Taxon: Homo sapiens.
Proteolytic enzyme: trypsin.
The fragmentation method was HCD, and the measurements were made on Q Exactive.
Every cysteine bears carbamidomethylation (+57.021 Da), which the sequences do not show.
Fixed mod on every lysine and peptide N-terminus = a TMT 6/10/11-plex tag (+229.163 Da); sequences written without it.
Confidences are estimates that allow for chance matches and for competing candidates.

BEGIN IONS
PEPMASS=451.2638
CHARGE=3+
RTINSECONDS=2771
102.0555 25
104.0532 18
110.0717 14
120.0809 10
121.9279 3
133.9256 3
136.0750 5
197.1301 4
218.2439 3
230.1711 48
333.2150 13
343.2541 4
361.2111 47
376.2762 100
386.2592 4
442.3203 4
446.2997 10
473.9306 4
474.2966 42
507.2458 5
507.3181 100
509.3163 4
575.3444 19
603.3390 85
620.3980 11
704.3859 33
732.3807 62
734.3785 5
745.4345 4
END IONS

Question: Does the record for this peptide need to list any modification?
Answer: None.

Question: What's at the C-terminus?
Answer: K, that is, lysine.

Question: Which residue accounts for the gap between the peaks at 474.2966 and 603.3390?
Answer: gap=129.0424; residue=glutamate (E); residue mass=129.0426

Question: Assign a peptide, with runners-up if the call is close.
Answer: MLEEIMK - confident

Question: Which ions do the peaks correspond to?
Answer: 102.0555 [immonium E], 104.0532 [immonium M], 230.1711 [tag ion], 333.2150 [a1], 361.2111 [b1], 376.2762 [y1], 446.2997 [a2], 474.2966 [b2], 507.3181 [y2], 575.3444 [a3], 603.3390 [b3], 620.3980 [y3], 704.3859 [a4], 732.3807 [b4]